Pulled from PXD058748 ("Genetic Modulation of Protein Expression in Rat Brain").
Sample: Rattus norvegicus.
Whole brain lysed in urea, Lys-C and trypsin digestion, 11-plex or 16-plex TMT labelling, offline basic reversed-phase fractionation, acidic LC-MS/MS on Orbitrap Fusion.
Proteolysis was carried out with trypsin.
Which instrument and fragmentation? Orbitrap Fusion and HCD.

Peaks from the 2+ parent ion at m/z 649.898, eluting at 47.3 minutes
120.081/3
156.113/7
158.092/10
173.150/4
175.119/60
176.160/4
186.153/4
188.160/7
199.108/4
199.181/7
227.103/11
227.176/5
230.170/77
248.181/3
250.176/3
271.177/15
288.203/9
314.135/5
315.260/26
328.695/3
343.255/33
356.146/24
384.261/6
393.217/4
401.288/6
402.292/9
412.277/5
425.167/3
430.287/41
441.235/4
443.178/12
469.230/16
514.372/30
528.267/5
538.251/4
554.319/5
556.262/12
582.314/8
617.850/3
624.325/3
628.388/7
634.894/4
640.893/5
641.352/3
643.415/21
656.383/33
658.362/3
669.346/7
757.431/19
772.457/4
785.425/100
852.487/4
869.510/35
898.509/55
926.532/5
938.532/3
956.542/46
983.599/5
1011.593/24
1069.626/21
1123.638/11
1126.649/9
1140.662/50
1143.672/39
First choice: (+229.16)-LSPEELLLR
Confidence: high
Alternative assignments: n/a
Modifications: a TMT 6/10/11-plex tag on the N-terminus | Formula: C56[13C]4H104N13[15N]O17 | Calculated mass: 1297.7808 Da | Explained intensity: 77% | Neutral mass: 1297.781 Da | Stretches of unproven order: none
Identified fragments:
ion	m/z
y1-17	158.092
y1	175.119
internal PE-28	199.108
internal LL-28	199.181
internal PE	227.103
internal LL	227.176
whole tag	230.170
y2-17	271.177
y2	288.203
internal SPE	314.135
a1	315.260
b1	343.255
internal PEE	356.146
y3-17	384.261
y3	401.288
a2	402.292
b2-18	412.277
b2	430.287
internal SPEE	443.178
internal PEEL	469.230
y4	514.372
internal PEELL	582.314
a4	628.388
precursor-18(2+)	640.893
y5	643.415
b4	656.383
a5	757.431
y6	772.457
b5	785.425
y7-17	852.487
y7	869.510
b6	898.509
y8-18	938.532
y8	956.542
a7	983.599
b7	1011.593